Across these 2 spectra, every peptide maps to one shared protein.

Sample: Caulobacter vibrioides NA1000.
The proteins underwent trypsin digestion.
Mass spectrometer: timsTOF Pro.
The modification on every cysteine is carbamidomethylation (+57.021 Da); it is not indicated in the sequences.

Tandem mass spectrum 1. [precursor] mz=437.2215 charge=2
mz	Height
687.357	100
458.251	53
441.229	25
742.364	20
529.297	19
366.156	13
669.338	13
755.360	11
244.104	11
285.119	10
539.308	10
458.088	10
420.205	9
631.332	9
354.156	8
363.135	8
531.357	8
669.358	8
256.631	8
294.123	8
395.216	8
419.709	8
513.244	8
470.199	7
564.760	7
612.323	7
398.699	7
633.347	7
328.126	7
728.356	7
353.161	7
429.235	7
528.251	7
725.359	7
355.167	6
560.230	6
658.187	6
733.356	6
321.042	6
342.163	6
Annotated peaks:
y3 458.25
y4 529.30
y6 687.36
b2 244.10
b5 513.24
y3-17 441.23
y4-17^2+ 256.63
y5-18 612.32
y6-18 669.34
Candidates, best first:
#1 WGTAPWR [99%]

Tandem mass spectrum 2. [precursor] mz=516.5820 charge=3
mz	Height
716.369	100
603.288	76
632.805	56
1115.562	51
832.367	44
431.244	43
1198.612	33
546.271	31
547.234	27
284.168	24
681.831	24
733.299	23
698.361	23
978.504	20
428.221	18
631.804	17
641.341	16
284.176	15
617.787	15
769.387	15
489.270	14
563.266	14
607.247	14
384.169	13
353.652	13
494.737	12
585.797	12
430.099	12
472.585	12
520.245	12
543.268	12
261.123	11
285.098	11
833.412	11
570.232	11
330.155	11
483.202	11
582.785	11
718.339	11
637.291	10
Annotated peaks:
y2 284.17
y3 431.24
y4 546.27
y5 603.29
y6 716.37
y8 978.50
y9 1115.56
y10^2+ 631.80
b5 570.23
b6 733.30
b7 832.37
y6-18 698.36
internal-VM[Oxidation]H 384.17
internal-VM[Oxidation]HY 547.23
Candidates, best first:
#1 DAVM[Oxidation]HYVLGDFHK [99%]

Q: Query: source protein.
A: Peptidyl-tRNA hydrolase (pth, B8GZU8).

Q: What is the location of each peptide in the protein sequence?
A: WGTAPWR (33-39), DAVMHYVLGDFHK (143-155).

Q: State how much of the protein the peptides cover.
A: The peptides cover 20 of the 205 residues, i.e. 10%.